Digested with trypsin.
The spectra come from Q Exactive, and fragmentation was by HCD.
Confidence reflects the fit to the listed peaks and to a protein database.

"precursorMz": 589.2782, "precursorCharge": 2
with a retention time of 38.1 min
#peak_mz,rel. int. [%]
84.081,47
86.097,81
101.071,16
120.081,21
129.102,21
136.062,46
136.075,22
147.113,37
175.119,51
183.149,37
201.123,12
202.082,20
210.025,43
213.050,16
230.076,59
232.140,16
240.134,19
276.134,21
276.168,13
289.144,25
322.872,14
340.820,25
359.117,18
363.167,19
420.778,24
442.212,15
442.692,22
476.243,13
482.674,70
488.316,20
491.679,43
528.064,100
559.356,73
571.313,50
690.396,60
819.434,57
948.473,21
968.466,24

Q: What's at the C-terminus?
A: It is arginine (R).

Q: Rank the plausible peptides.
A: NDEEMAVLTR - confident

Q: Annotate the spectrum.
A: 175.119 -> y1, 276.168 -> y2, 488.316 -> y4, 559.356 -> y5, 690.396 -> y6, 819.434 -> y7, 948.473 -> y8, 230.076 -> b2, 359.117 -> b3, 213.050 -> b2-NH3, 202.082 -> a2, 86.097 -> L/I immonium

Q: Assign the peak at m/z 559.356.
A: m/z 559.356 is identified as y5, representing the last 5 residues (AVLTR), charge 1+.

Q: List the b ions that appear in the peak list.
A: b2 and b3.

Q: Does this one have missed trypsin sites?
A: Missed sites: 0.